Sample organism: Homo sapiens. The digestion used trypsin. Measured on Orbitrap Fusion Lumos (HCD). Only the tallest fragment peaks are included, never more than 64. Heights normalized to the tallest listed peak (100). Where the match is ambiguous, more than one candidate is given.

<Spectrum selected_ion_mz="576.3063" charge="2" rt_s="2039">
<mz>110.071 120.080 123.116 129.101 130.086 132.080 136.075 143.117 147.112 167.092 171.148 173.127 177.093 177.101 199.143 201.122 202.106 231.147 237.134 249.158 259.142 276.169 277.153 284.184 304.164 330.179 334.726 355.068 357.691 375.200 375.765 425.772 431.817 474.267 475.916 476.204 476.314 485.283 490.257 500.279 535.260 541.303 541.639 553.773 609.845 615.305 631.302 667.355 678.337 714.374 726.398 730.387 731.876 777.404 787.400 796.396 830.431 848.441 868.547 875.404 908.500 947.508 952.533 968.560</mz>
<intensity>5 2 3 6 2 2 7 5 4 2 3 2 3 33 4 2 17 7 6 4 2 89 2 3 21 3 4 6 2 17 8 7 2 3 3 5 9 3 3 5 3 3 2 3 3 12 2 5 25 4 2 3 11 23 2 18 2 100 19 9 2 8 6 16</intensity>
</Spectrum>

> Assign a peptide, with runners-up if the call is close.
[Carbamidomethyl]-FVAVTSSNAAK
Confidence: high
Alternatives: none in contention

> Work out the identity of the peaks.
immonium F 120.08
y1-H2O 129.10
y1-NH3 130.09
y1 147.11
a1 177.10
y2-NH3 201.12
a2 276.17
b2 304.16
b3 375.20
b4 474.27
y5 490.26
y7 678.34
y8 777.40
y9-H2O 830.43
y9 848.44
y10 947.51

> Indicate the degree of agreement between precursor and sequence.
The expected m/z is 576.3064, making the error -0.2 ppm.